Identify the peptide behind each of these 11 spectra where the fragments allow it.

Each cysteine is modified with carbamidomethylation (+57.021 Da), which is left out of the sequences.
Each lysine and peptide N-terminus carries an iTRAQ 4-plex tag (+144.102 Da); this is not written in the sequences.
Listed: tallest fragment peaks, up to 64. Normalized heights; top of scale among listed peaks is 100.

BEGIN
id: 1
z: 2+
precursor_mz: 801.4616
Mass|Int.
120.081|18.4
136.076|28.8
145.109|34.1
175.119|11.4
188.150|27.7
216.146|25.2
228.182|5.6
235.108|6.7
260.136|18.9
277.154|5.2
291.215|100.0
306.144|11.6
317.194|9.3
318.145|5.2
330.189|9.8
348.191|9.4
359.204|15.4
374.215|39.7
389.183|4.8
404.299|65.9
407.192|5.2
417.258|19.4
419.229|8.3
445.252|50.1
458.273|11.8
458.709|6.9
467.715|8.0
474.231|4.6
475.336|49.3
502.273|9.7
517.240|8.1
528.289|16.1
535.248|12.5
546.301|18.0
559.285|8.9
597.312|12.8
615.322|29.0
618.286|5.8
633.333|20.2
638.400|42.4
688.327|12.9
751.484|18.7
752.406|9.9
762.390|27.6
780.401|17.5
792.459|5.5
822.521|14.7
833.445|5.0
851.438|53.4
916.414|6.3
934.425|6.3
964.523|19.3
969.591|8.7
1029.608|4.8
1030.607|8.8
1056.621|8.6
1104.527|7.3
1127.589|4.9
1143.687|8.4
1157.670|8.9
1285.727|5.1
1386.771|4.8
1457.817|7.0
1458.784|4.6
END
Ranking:
* ATGATSFALYALK: secure
Formula: C69[13C]6H120N16[15N]2O20; Calculated monoisotopic mass: 1600.9068 Da; Error: +1.1 ppm; Cleavages seen: 12 of 12; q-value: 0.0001
Fragment annotation: y1+ 291.215, y2+ 404.299, y3+ 475.336, y4+ 638.400, y5+ 751.484, y6+ 822.521, y7+ 969.591, y8+ 1056.621, y9+ 1157.670, y11+ 1285.727, y12+ 1386.771, b1+ 216.146, b2+ 317.194, b3+ 374.215, b4+ 445.252, b5+ 546.301, b6+ 633.333, b7+ 780.401, b8+ 851.438, b9+ 964.523, b10+ 1127.589, b5-H2O+ 528.289, b6-H2O+ 615.322, b7-H2O+ 762.390, a1+ 188.150, a4+ 417.258, a7+ 752.406, parent-H2O++ 792.459, internal-SF 235.108, internal-LY 277.154, internal-SFA 306.144, internal-ALY 348.191, internal-ATSF 407.192, internal-SFAL 419.229, immonium F 120.081, immonium Y 136.076, intact tag 145.109

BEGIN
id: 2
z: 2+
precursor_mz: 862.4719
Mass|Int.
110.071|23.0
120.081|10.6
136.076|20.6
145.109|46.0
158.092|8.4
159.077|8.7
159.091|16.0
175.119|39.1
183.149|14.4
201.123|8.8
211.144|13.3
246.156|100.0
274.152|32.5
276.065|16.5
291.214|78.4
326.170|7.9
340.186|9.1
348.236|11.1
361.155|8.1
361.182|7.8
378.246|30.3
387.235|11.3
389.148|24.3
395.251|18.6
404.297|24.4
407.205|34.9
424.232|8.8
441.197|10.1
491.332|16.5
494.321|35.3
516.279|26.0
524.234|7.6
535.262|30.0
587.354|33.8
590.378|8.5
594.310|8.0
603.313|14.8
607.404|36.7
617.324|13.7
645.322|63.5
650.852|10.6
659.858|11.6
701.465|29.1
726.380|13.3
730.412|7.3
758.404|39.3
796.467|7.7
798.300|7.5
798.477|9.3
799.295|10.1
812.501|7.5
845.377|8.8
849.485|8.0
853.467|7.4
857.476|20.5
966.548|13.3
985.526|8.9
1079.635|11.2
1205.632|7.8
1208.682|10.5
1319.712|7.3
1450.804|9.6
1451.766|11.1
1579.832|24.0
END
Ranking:
* FDQPLEASTWLK via the M+1 peak: secure
Formula: C75[13C]6H123N17[15N]2O22; Calculated monoisotopic mass: 1721.9232 Da; Cleavages seen: 6 of 11; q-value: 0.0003
Fragment annotation: y1+ 291.214, y2+ 404.297, y3+ 590.378, y6+ 849.485, b2+ 407.205, b3+ 535.262, immonium F 120.081, immonium W 159.091, intact tag 145.109

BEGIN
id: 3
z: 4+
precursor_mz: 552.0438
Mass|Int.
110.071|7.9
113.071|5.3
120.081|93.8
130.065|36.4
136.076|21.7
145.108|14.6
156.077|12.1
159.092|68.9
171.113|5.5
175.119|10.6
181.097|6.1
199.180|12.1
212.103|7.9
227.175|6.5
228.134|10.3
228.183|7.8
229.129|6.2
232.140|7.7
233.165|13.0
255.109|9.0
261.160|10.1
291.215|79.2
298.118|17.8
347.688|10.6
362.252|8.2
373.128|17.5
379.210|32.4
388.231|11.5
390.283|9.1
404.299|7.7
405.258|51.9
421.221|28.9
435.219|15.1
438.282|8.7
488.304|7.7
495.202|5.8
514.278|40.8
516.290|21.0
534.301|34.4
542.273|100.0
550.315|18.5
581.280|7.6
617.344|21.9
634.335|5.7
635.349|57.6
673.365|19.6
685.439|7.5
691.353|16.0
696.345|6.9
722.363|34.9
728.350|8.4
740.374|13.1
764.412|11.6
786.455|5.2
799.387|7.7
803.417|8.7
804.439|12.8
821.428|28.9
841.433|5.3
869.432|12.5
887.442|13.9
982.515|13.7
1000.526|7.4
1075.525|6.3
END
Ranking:
* SFYPTFLIN[+0.9840]RWTENK: probable
Formula: C99[13C]6H153N23[15N]2O27; Calculated monoisotopic mass: 2204.1510 Da; Error: -2.2 ppm; Cleavages seen: 11 of 14
Fragment annotation: y1+ 291.215, y2+ 405.258, y3+ 534.301, y4+ 635.349, y5+ 821.428, b1+ 232.140, b2+ 379.210, b3+ 542.273, b5+ 740.374, b6+ 887.442, b7+ 1000.526, y2-NH3+ 388.231, y3-H2O+ 516.290, y4-H2O+ 617.344, y5-H2O+ 803.417, y7-NH3+ 1075.525, b5-H2O+ 722.363, b6-H2O+ 869.432, b7-H2O+ 982.515, a3+ 514.278, internal-LI-CO 199.180, internal-LI 227.175, internal-FL-CO 233.165, internal-FL 261.160, immonium F 120.081, immonium Y 136.076, immonium W 159.092, intact tag 145.108

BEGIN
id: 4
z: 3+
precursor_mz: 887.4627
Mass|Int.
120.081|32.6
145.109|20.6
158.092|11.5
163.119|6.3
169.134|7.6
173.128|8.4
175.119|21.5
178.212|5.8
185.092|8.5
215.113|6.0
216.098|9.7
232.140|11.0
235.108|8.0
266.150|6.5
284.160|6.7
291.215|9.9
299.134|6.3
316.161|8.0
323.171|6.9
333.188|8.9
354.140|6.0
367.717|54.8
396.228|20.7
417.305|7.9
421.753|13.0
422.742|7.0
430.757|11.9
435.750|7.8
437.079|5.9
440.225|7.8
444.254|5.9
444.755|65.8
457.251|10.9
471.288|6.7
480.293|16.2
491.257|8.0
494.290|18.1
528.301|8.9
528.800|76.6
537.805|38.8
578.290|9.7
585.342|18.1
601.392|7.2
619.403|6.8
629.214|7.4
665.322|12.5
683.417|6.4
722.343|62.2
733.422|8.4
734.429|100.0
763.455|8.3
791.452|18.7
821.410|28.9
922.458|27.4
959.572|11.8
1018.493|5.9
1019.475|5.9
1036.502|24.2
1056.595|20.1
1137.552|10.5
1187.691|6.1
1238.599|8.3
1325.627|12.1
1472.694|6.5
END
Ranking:
* KTTN[+0.9840]GPVSLFSTTNTVGSSGTTGR via the M+1 peak: probable
Formula: C106[13C]6H187N31[15N]2O41; Calculated monoisotopic mass: 2658.3704 Da; Cleavages seen: 21 of 23
Fragment annotation: y1+ 175.119, y2+ 232.140, y3+ 333.188, y5+ 491.257, y6+ 578.290, y7+ 665.322, y8+ 722.343, y9+ 821.410, y10+ 922.458, y11+ 1036.502, y12+ 1137.552, y13+ 1238.599, y14+ 1325.627, y15+ 1472.694, b1+ 417.305, b3+ 619.403, b4+ 734.429, b4++ 367.717, b5+ 791.452, b5++ 396.228, b6++ 444.755, b7++ 494.290, b8++ 537.805, b9+ 1187.691, y1-NH3+ 158.092, y2-NH3+ 215.113, y3-NH3+ 316.161, y11-H2O+ 1018.493, y11-NH3+ 1019.475, b3-H2O+ 601.392, b6-H2O++ 435.750, b8-H2O+ 1056.595, b8-H2O++ 528.800, b9-H2O++ 585.342, a5+ 763.455, internal-TN 216.098, internal-FS 235.108, internal-PVS-H2O 266.150, internal-PVS 284.160, immonium F 120.081, intact tag 145.109

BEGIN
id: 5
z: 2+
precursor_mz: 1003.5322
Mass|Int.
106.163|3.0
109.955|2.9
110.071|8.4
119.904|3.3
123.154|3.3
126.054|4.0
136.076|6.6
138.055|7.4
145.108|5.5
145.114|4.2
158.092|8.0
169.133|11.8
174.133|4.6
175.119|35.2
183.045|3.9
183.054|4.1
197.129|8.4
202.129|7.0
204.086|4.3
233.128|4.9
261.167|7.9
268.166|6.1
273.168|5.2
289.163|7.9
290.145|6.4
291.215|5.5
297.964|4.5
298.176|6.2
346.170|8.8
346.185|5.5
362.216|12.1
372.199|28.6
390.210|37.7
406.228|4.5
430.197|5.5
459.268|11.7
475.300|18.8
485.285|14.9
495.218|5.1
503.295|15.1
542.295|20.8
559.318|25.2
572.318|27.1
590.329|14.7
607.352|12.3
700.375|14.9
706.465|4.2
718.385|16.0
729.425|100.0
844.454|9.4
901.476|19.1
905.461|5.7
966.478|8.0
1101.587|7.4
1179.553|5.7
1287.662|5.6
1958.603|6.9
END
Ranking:
* GSTLSQWSLGN[+0.9840]GIPVTSR via the M+1 peak: probable
Formula: C84[13C]3H141N24[15N]O29; Calculated monoisotopic mass: 2004.0398 Da; Cleavages seen: 12 of 17
Fragment annotation: y1+ 175.119, y5+ 559.318, y7+ 729.425, y8+ 844.454, y9+ 901.476, y11+ 1101.587, y12+ 1287.662, b1+ 202.129, b2+ 289.163, b3+ 390.210, b4+ 503.295, b5+ 590.329, b6+ 718.385, y1-NH3+ 158.092, y3-NH3+ 346.170, y5-NH3+ 542.295, b3-H2O+ 372.199, b4-H2O+ 485.285, b5-H2O+ 572.318, b6-H2O+ 700.375, a1+ 174.133, a2+ 261.167, a3+ 362.216, a4+ 475.300, internal-PV-CO 169.133, internal-PV 197.129, internal-GIP 268.166, internal-PVT 298.176, intact tag 145.108

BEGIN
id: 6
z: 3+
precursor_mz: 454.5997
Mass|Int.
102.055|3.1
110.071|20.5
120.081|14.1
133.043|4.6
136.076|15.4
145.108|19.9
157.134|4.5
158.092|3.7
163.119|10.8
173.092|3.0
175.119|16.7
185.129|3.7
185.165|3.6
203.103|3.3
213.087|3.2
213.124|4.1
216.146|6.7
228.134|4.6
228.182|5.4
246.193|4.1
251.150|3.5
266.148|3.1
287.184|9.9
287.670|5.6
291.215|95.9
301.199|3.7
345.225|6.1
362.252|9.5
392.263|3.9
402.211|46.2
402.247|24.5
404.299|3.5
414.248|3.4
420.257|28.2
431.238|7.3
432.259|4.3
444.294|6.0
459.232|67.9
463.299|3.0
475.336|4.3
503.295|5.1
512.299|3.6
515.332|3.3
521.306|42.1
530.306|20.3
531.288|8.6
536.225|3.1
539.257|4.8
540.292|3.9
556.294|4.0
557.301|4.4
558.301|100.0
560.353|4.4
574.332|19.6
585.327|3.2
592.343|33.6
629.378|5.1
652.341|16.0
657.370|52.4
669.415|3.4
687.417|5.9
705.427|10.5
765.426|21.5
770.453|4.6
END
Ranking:
* AAN[+0.9840]GVVLATEK: secure
Formula: C54[13C]6H104N14[15N]2O19; Calculated monoisotopic mass: 1360.7806 Da; Error: -2.4 ppm; Cleavages seen: 10 of 10; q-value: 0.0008
Fragment annotation: y1+ 291.215, y2+ 420.257, y3+ 521.306, y4+ 592.343, y5+ 705.427, b1+ 216.146, b2+ 287.184, b3+ 402.211, b4+ 459.232, b5+ 558.301, b6+ 657.370, b7+ 770.453, y2-H2O+ 402.247, y3-H2O+ 503.295, y4-H2O+ 574.332, y4-H2O++ 287.670, y5-H2O+ 687.417, b5-H2O+ 540.292, a4+ 431.238, a5+ 530.306, a6+ 629.378, internal-LA-CO 157.134, internal-AT 173.092, internal-LA 185.129, immonium E 102.055, intact tag 145.108

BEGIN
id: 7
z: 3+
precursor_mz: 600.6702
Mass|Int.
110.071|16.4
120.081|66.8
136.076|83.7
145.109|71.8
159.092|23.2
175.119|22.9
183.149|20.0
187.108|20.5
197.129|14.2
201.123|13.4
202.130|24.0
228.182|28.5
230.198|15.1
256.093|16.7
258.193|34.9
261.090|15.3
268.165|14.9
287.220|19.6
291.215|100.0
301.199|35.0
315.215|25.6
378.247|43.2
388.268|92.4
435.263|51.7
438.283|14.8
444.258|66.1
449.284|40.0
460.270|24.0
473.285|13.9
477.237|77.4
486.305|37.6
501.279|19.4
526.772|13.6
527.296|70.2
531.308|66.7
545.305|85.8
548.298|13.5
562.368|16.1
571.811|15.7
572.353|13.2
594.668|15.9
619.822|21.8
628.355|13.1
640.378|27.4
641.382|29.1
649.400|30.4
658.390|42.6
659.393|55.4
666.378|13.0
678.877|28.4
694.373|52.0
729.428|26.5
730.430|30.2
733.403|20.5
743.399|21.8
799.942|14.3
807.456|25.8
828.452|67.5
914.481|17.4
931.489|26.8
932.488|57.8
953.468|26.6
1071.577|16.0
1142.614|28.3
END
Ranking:
* GLETIASDVVSLASK with a sodium ion in place of a proton (+21.982 Da) (unlocalised): probable
Fragment annotation: y1+ 291.215, y2+ 378.247, y3+ 449.284, y4+ 562.368, y5+ 649.400, y9+ 1071.577, y10+ 1142.614, y10++ 571.811, y11++ 628.355, y12++ 678.877, y13++ 743.399, y14++ 799.942, b1+ 202.130, b2+ 315.215, b3+ 444.258, b4+ 545.305, b5+ 658.390, b6+ 729.428, b8+ 953.468, b4-H2O+ 527.296, b5-H2O+ 640.378, a2+ 287.220, parent-H2O+++ 594.668, intact tag 145.109

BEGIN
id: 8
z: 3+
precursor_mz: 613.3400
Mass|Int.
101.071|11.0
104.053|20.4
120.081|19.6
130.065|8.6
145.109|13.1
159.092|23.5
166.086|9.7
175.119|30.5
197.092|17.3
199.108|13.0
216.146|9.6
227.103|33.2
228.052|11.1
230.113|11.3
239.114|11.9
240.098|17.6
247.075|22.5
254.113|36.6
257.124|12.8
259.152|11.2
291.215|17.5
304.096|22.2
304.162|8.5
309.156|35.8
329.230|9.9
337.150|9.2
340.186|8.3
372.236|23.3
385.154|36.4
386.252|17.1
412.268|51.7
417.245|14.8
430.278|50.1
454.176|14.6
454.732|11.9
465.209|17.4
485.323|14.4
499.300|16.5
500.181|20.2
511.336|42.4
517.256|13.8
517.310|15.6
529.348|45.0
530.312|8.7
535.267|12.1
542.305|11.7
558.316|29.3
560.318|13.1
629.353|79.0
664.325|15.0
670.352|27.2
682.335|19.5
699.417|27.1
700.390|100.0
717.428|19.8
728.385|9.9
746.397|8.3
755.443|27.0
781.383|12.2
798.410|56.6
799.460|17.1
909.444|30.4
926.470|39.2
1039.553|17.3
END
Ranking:
* NLWAAVLQQN[-17.0265]GVLER: favoured
* NLWAAVLQQ[-17.0265]NGVLER: outside chance
The site of the modification is ambiguous.
Fragment annotation, taking the likeliest candidate: y1+ 175.119, y2+ 304.162, y3+ 417.245, y6+ 670.352, y7+ 798.410, y8+ 926.470, y9+ 1039.553, b1+ 259.152, b2+ 372.236, b3+ 558.316, b4+ 629.353, b5+ 700.390, b6+ 799.460, y7-NH3+ 781.383, y8-NH3+ 909.444, y8-H2O++ 454.732, internal-N[-17.0265]GV 254.113, immonium Q 101.071, immonium W 159.092, intact tag 145.109

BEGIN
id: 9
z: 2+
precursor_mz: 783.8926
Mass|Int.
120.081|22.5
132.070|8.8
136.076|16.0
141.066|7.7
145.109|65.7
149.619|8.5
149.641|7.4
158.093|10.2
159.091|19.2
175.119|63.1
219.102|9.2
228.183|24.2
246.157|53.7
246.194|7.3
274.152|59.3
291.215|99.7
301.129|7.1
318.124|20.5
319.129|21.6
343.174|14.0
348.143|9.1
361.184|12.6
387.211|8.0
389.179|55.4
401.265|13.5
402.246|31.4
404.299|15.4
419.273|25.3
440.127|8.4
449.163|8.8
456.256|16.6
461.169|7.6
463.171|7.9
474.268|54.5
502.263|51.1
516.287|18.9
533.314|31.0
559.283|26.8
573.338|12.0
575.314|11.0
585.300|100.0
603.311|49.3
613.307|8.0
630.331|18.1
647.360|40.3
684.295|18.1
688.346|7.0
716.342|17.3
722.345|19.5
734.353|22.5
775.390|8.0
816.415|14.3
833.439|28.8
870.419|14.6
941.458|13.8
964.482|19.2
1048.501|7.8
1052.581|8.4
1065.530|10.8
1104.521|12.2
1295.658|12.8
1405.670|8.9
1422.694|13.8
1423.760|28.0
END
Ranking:
* ESLT[+27.9949]MWNNQK: uncertain
* ES[+27.9949]LTMWNNQK: outside chance
The site of the modification is ambiguous.
Fragment annotation, taking the likeliest candidate: y1+ 291.215, y2+ 419.273, y3+ 533.314, y4+ 647.360, y5+ 833.439, y6+ 964.482, b1+ 274.152, b2+ 361.184, b3+ 474.268, b4+ 603.311, b5+ 734.353, y2-H2O+ 401.265, y2-NH3+ 402.246, y3-NH3+ 516.287, y4-NH3+ 630.331, y5-NH3+ 816.415, b2-H2O+ 343.174, b3-H2O+ 456.256, b4-H2O+ 585.300, b5-H2O+ 716.342, a1+ 246.157, a4+ 575.314, internal-WN 301.129, immonium W 159.091, intact tag 145.109

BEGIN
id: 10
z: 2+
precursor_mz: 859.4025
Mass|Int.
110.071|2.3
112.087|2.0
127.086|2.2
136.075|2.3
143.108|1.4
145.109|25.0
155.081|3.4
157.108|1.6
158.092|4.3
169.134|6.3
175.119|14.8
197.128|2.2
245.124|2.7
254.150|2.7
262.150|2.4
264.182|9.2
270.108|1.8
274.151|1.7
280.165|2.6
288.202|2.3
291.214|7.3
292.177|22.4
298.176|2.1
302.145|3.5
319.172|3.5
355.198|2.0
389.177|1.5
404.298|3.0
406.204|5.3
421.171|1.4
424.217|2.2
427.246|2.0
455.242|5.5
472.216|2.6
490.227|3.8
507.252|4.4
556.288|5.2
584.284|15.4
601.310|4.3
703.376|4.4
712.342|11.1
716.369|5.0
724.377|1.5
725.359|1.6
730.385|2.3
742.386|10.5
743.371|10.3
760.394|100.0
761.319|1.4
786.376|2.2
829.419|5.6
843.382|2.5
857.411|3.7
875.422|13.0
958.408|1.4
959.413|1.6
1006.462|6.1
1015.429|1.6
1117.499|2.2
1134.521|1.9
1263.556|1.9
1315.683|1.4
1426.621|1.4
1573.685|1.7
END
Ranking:
* FYEQMN[+0.9840]GPVTSGSR: secure
Formula: C71[13C]3H112N19[15N]O25S; Calculated monoisotopic mass: 1716.7899 Da; Error: +0.3 ppm; Cleavages seen: 12 of 13; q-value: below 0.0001
Fragment annotation: y1+ 175.119, y2+ 262.150, y3+ 319.172, y4+ 406.204, y5+ 507.252, y7+ 703.376, y8+ 760.394, y9+ 875.422, y10+ 1006.462, y11+ 1134.521, y12+ 1263.556, y13+ 1426.621, b1+ 292.177, b2+ 455.242, b3+ 584.284, b4+ 712.342, b5+ 843.382, b6+ 958.408, b7+ 1015.429, y1-H2O+ 157.108, y1-NH3+ 158.092, y2-NH3+ 245.124, y3-NH3+ 302.145, y4-NH3+ 389.177, y5-NH3+ 490.227, y8-H2O+ 742.386, y8-NH3+ 743.371, y9-H2O+ 857.411, y11-NH3+ 1117.499, a1+ 264.182, a2+ 427.246, a3+ 556.288, internal-GP-CO 127.086, internal-GP 155.081, internal-PV-CO 169.134, internal-PV 197.128, internal-GPV 254.150, internal-N[+0.9840]GP 270.108, internal-PVT-H2O 280.165, internal-PVT 298.176, internal-GPVT 355.198, internal-YEQ 421.171, immonium R-NH3 112.087, immonium Y 136.075, intact tag 145.109, b6+ M+1 959.413

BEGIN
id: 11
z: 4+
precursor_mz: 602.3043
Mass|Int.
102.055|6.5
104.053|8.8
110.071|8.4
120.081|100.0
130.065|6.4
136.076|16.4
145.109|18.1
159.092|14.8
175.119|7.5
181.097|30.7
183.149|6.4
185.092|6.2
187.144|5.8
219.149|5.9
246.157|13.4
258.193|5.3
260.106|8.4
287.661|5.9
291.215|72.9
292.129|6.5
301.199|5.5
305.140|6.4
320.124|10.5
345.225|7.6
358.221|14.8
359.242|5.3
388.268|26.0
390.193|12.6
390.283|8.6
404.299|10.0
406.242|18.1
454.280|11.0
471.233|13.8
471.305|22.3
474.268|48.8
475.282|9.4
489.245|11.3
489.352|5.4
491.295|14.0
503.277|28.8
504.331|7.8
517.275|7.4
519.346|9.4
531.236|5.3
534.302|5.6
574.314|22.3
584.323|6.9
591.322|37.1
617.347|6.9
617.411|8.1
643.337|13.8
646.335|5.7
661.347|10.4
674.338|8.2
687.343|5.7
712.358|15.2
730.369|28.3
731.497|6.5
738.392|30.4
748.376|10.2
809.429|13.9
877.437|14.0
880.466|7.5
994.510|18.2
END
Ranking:
* MNLASSFVN[+0.9840]GFVNAAFGQDK: probable
* MNLASSFVNGFVN[+0.9840]AAFGQDK: outside chance
Formula: C102[13C]6H164N26[15N]2O32S; Calculated monoisotopic mass: 2405.1929 Da; Error: -2.0 ppm; Cleavages seen: 13 of 19
Fragment annotation, taking the likeliest candidate: y1+ 291.215, y2+ 406.242, y3+ 534.302, y4+ 591.322, y5+ 738.392, y6+ 809.429, y7+ 880.466, b2+ 390.193, b3+ 503.277, b4+ 574.314, b5+ 661.347, b6+ 748.376, b8+ 994.510, y3-NH3+ 517.275, y8-NH3++ 489.245, b5-H2O+ 643.337, b6-H2O+ 730.369, b7-H2O+ 877.437, a3+ 475.282, internal-N[+0.9840]GF 320.124, immonium M 104.053, immonium F 120.081, intact tag 145.109

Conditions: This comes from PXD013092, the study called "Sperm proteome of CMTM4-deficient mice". The biological source of the sample is Mus musculus. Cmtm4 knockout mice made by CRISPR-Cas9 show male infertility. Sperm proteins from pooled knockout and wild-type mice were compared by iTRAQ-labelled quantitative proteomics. Recorded for this sample: material: sperm; itraq mix: Cmtm4 knockout and wild type. The digesting enzyme was trypsin. Note that the instrument was Q Exactive.